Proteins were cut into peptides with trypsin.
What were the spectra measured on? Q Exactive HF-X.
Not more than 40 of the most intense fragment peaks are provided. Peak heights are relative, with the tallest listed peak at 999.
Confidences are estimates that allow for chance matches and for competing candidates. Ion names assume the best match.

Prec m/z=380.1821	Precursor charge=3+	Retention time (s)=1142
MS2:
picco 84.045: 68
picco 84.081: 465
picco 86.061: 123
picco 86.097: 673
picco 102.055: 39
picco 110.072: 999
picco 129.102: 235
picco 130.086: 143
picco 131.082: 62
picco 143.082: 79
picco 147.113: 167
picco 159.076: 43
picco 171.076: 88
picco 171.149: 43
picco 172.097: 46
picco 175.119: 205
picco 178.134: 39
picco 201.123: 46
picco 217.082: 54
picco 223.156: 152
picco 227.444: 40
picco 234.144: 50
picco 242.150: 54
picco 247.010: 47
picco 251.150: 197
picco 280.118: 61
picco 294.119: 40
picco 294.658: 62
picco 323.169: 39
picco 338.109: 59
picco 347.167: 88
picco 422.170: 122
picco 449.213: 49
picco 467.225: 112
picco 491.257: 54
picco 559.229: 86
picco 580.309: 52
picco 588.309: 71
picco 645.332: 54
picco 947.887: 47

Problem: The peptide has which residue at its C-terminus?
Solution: Residue: lysine (K).

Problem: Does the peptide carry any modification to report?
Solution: Yes. Present: carbamidomethylation on C7.

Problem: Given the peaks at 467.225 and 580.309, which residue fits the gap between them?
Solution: A residue mass of 113.084, that of leucine or isoleucine (L/I), matches the observed gap of 113.084.

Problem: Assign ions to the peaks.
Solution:
- y1 +K, 147.113
- y3 +C(cam)D, 422.170
- y4 +H, 559.229
- y4^2, 280.118
- b2 +HL, 251.150
- b4 +SE, 467.225
- b5 +L, 580.309
- y1-18, 129.102
- y1-17, 130.086
- b4-18, 449.213
- a2, 223.156
- internal LS, 201.123
- internal SE, 217.082
- imm(E-18), 84.045
- imm(K-17), 84.081
- imm(L/I), 86.097
- imm(E), 102.055
- imm(H), 110.072

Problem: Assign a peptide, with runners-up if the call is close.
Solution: HLSELHC(cam)DK
Probability: 99%
Not ruled out: none